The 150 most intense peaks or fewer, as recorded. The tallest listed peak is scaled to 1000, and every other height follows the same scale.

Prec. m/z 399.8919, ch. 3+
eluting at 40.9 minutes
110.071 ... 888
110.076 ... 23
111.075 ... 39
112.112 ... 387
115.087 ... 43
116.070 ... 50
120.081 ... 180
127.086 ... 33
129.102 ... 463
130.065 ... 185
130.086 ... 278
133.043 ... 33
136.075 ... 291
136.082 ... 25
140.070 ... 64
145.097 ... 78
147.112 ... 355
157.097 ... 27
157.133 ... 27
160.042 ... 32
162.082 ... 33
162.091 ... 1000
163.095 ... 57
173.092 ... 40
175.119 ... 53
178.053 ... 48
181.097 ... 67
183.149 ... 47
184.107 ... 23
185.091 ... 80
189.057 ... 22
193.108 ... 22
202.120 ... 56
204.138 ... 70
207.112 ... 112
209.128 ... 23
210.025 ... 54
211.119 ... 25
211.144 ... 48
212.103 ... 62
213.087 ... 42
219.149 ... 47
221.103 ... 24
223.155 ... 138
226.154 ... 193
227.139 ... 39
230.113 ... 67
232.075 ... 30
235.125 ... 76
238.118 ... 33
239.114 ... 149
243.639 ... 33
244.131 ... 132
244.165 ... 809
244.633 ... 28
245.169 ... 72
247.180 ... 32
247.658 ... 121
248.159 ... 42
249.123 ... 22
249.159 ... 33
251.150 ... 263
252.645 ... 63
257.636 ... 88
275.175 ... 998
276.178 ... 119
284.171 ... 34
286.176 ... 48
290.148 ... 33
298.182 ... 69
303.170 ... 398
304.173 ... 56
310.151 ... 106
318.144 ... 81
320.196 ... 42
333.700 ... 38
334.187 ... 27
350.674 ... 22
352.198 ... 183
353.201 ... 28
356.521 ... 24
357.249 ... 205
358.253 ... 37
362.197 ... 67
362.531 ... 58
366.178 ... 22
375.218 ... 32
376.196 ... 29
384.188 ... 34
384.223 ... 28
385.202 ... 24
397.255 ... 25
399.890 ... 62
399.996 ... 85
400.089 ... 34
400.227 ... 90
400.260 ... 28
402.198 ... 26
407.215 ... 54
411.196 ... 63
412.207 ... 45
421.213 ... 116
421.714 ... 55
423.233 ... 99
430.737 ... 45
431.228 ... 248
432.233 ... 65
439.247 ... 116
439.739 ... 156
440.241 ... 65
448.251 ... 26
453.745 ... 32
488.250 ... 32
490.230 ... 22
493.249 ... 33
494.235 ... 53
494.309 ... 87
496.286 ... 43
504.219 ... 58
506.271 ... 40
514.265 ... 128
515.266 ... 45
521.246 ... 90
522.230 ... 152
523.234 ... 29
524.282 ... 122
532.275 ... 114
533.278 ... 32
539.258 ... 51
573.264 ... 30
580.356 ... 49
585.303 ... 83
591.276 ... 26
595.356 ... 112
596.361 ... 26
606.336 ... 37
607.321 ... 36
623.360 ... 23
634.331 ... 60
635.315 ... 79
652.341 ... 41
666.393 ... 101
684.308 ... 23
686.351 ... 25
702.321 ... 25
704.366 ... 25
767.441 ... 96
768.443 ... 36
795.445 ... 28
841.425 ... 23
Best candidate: [Delta:H(2)C(2)]-IYQTATHLPK
Match confidence: strong, 90%
Modified residues: an acetaldehyde adduct on the N-terminus
Calculated mass: 1196.6554 Da
Mass error: -1.2 ppm
Share of listed intensity explained: 65%
Backbone bonds with an ion: 8 of 9
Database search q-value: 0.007
Neutral mass: 1196.654 Da
Peaks accounted for: y1 (147.112), y2 (244.165), y3 (357.249), y4 (494.309), y4^2+ (247.658), y5 (595.356), y5^2+ (298.182), y6 (666.393), y6^2+ (333.700), y7 (767.441), y7^2+ (384.223), y8^2+ (448.251), b2 (303.170), b3 (431.228), b4 (532.275), b6 (704.366), b7 (841.425), b7^2+ (421.213), y1-18 (129.102), y1-17 (130.086), y2-18 (226.154), y2-17 (227.139), y7-18^2+ (375.218), y8-18^2+ (439.247), y8-17^2+ (439.739), b4-18 (514.265), b5-18 (585.303), b6-18 (686.351), b7-18^2+ (412.207), a1 (112.112), a2 (275.175), p^3+ (399.890), internal-TA-28 (145.097), internal-TA (173.092), internal-LP-28 (183.149), internal-QT-28 (202.120), internal-TH-28 (211.119), internal-LP (211.144), internal-QT-18 (212.103), internal-TH-18 (221.103), internal-HL-28 (223.155), internal-QT (230.113), internal-TH (239.114), internal-HL (251.150), internal-ATH (310.151), internal-THL-18 (334.187), internal-THL (352.198), internal-QTAT (402.198), internal-TATH (411.196), internal-ATHL (423.233), immonium H (110.071), immonium Y (136.075), immonium H M+1 (111.075), y2 M+1 (245.169), y4^2+ M+1 (248.159), a2 M+1 (276.178), b2 M+1 (304.173), internal-THL M+1 (353.201), y3 M+1 (358.253), p^3+ M+1 (400.227), b7^2+ M+1 (421.714), b3 M+1 (432.233), y8-17^2+ M+1 (440.241), b4-18 M+1 (515.266), b4 M+1 (533.278), y5 M+1 (596.361), y7 M+1 (768.443)

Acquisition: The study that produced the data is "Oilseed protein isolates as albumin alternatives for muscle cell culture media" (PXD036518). The peptides come from proteins digested with trypsin. MS instrument: Orbitrap Exploris 480 | fragmentation: HCD.